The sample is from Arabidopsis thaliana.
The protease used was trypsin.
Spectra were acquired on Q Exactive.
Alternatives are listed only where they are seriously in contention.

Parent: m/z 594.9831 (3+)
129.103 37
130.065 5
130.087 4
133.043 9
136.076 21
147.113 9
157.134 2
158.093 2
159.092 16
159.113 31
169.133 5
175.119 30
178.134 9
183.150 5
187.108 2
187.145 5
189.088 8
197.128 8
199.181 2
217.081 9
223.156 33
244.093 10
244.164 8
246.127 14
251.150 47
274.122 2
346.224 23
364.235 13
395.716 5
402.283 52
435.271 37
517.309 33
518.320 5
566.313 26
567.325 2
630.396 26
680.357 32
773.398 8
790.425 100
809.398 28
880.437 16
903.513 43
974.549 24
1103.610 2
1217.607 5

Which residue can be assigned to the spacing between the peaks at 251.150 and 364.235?
gap=113.085; residue=leucine or isoleucine (L/I); residue mass=113.084

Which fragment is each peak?
133.043 = imm. C(cam); 158.093 = y1-NH3; 175.119 = y1; 223.156 = a2; 244.093 = int NE; 246.127 = int IC[Carbamidomethyl]-CO; 251.150 = b2; 274.122 = int IC[Carbamidomethyl]; 346.224 = b3-H2O; 364.235 = b3; 395.716 = y6++; 402.283 = y3; 435.271 = b4; 517.309 = y4; 566.313 = b5; 630.396 = y5; 680.357 = b6; 773.398 = y6-NH3; 790.425 = y6; 809.398 = b7; 880.437 = b8; 903.513 = y7; 974.549 = y8

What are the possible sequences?
HLLAMNEAIC[Carbamidomethyl]IDKVR, probability 0.99

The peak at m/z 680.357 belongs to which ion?
m/z 680.357 is identified as b6, representing the first 6 residues (HLLAMN), charge 1+.